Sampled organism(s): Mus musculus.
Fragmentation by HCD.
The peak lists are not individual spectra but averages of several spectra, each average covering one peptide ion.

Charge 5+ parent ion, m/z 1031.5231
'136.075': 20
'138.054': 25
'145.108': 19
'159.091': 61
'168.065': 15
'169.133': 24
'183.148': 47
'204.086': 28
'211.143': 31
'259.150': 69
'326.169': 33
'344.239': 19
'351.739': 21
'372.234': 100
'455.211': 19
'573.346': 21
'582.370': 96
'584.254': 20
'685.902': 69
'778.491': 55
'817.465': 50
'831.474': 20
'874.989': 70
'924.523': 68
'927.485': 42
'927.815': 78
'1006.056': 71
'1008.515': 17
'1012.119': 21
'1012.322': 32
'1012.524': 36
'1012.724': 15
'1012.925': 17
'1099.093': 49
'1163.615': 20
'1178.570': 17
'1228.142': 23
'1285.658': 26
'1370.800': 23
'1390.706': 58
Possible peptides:
- [+144.1021]-NLPLPVPNRPQPPS[+79.9663]PGEEETPLDEEWYVSYITRPEAEAALRK[+144.1021]: moderate, 75%
- [+144.1021]-NLPLPVPNRPQPPSPGEEET[+79.9663]PLDEEWYVSYITRPEAEAALRK[+144.1021]: very low, 15%
Taxon: Mus musculus
Peak labels, taking the likeliest candidate:
ion	m/z
Y immonium	136.075
whole tag	145.108
W immonium	159.091
internal-LP-CO	183.148
internal-LP	211.143
b1+	259.150
internal-PLD	326.169
a2+	344.239
y5++	351.739
b2+	372.234
internal-PLDE	455.211
b9++	573.346
b4+	582.370
internal-PLDEE	584.254
b11++	685.902
b6+	778.491
b14-H3PO4++	817.465
y13++	831.474
y14++	874.989
y15++	924.523
y22+++	927.485
y22+++ M+1	927.815
y16++	1006.056
y17++	1099.093
y18++	1163.615
b20-H2O++	1178.570
y19++	1228.142
y20++	1285.658
b11+	1370.800
y22++	1390.706